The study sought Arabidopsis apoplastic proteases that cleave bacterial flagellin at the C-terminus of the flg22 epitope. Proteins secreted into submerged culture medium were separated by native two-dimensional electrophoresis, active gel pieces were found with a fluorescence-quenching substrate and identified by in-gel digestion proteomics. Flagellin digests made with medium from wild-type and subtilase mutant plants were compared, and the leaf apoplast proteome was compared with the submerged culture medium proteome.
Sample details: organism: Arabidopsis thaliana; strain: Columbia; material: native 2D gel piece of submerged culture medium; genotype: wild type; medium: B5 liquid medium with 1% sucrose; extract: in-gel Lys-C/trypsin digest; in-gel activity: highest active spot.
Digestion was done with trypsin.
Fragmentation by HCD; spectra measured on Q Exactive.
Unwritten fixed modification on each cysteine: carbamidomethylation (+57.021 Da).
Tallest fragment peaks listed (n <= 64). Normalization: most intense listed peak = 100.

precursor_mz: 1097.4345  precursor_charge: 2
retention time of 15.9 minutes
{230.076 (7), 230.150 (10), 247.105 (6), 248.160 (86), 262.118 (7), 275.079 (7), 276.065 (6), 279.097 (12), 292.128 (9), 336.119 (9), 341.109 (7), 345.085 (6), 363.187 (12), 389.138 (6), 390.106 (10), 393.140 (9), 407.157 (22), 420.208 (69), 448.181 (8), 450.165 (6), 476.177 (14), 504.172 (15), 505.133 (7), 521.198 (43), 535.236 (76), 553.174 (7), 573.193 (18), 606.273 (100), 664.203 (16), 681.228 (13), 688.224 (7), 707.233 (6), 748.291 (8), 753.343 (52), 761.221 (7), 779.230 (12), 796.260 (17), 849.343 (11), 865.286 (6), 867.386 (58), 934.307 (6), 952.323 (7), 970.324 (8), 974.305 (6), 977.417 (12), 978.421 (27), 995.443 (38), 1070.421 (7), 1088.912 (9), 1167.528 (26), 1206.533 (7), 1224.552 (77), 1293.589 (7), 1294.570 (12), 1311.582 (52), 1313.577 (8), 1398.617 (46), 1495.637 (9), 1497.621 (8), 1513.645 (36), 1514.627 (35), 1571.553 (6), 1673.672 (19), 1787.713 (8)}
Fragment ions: 248.160 is y2; 363.187 is y3; 420.208 is y4; 535.236 is y5; 606.273 is y6; 753.343 is y7; 867.386 is y8; 995.443 is y9; 1167.528 is y11; 1224.552 is y12; 1311.582 is y13; 1398.617 is y14; 1513.645 is y15; 1673.672 is y16; 1787.713 is y17; 292.128 is b3; 407.157 is b4; 521.198 is b5; 681.228 is b6; 796.260 is b7; 970.324 is b9; 230.150 is y2-H2O; 978.421 is y9-NH3; 1206.533 is y12-H2O; 1495.637 is y15-H2O; 504.172 is b5-NH3; 664.203 is b6-NH3; 779.230 is b7-NH3; 865.286 is b8-H2O; 1088.912 is prec-NH3++; 230.076 is internal DN; 262.118 is internal NF; 275.079 is internal NC; 276.065 is internal CD; 279.097 is internal YD; 336.119 is internal GYD; 390.106 is internal DNC; 393.140 is internal YDN; 448.181 is internal NFAD; 450.165 is internal GYDN; 505.133 is internal DNCD; 553.174 is internal YDNC
Best match: AGYDNCDSSGATQNFADGDTK
Confidence: 0.99
Mods: only the fixed ones
Formula: C87H128N26O39S
Calculated monoisotopic mass: 2192.8553 Da
Backbone bonds with an ion: 16 of 20
Neutral mass: 2192.854 Da